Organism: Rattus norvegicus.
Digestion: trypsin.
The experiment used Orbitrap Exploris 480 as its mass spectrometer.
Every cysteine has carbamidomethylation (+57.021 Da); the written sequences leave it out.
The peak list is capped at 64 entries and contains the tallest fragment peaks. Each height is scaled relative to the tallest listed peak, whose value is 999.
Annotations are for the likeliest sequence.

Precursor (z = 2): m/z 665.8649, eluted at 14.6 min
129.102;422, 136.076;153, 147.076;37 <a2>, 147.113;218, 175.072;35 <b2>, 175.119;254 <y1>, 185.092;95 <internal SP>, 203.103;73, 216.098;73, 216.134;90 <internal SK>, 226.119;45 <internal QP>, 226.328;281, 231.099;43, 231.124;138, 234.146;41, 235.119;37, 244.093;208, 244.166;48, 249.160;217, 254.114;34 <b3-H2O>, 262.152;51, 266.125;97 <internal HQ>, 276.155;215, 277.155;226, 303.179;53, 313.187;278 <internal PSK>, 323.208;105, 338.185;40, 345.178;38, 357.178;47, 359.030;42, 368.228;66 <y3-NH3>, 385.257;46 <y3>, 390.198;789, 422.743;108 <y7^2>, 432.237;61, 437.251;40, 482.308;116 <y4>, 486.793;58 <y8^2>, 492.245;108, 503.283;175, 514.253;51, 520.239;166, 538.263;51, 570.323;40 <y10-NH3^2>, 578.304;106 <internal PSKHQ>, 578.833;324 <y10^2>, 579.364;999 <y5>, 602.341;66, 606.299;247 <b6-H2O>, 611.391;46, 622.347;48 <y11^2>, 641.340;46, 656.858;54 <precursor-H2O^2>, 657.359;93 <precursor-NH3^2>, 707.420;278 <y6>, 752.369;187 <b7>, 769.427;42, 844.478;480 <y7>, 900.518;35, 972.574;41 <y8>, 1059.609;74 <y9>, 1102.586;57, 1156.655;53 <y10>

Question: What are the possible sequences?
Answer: SSPSKHQPPPIR (confidence 0.99)